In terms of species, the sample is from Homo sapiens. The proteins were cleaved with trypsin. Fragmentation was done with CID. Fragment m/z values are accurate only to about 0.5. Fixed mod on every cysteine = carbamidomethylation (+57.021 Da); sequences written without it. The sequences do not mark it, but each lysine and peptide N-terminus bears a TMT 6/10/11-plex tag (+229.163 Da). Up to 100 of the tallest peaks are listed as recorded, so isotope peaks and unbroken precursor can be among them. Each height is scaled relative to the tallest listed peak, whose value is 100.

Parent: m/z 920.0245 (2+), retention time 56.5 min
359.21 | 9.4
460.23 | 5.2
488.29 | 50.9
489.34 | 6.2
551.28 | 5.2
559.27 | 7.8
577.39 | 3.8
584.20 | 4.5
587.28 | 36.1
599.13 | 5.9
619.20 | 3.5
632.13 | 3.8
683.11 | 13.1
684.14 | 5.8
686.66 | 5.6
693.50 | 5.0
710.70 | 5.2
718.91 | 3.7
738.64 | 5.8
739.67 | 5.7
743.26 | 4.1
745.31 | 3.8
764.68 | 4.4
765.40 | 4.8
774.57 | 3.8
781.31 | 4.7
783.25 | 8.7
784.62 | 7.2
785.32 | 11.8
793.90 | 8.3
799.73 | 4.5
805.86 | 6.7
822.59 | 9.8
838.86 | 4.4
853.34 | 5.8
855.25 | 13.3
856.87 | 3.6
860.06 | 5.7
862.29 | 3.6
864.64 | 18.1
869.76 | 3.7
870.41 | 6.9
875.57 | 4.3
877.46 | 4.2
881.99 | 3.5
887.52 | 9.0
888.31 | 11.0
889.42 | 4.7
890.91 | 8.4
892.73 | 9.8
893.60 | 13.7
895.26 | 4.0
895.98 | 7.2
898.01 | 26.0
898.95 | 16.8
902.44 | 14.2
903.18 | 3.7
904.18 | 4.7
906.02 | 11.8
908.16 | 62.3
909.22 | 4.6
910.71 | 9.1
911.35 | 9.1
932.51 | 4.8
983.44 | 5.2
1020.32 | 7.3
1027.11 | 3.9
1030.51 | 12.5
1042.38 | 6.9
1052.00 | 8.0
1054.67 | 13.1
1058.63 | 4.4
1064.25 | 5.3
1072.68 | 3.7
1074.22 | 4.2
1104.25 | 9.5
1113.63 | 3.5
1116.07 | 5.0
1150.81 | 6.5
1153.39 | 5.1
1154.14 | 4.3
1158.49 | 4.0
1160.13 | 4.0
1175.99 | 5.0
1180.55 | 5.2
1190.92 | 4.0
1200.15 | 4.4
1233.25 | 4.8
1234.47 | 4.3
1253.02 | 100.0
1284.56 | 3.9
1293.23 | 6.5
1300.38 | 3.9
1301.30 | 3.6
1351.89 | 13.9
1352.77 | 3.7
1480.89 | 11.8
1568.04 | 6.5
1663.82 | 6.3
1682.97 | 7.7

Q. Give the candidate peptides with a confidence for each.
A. EEVPTPTLGSITIPR 99%

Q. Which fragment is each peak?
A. 359.21 [b1], 460.23 [a2], 488.29 [b2], 489.34 [b2 13C], 559.27 [a3], 587.28 [b3], 785.32 [b5], 864.64 [b6-H2O], 911.35 [prec-H2O++], 1054.67 [y10], 1351.89 [y13], 1352.77 [y13 13C], 1480.89 [y14], 1568.04 [b13]